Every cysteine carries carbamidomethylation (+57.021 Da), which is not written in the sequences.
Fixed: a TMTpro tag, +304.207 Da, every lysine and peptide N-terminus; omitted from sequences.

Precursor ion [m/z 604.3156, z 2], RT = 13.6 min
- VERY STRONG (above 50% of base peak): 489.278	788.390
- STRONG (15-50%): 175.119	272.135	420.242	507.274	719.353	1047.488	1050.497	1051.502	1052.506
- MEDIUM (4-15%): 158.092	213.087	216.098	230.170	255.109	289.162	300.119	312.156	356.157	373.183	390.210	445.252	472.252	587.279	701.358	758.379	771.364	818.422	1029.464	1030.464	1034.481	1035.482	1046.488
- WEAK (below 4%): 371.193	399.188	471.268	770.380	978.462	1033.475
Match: DSPDVTNR (0.99)
Modified residues: only the fixed ones | Elemental formula: C43[13C]7H83N13[15N]2O19 | Calculated mass: 1206.6165 Da | Mass error: +0.1 ppm | Intensity explained: 71% | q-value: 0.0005 | Observed mass: 1206.617 Da | Order taken from the database: P3-D4
Explained peaks:
- 158.092: y1-NH3
- 175.119: y1
- 213.087: internal PD
- 216.098: internal TN
- 272.135: y2-NH3
- 289.162: y2
- 300.119: internal SPD
- 312.156: internal PDV
- 373.183: y3-NH3
- 390.210: y3
- 399.188: internal SPDV
- 420.242: b1
- 471.268: y4-H2O
- 472.252: y4-NH3
- 489.278: y4
- 507.274: b2
- 587.279: y5-NH3
- 701.358: y6
- 719.353: b4
- 770.380: y7-H2O
- 771.364: y7-NH3
- 788.390: y7
- 818.422: b5

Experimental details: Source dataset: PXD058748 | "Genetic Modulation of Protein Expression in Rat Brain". Sample source (organism): Rattus norvegicus. Recorded for this sample: material: whole brain. The protein sample was treated with trypsin for digestion. Instrument used: Orbitrap Fusion. Fragmentation used: HCD.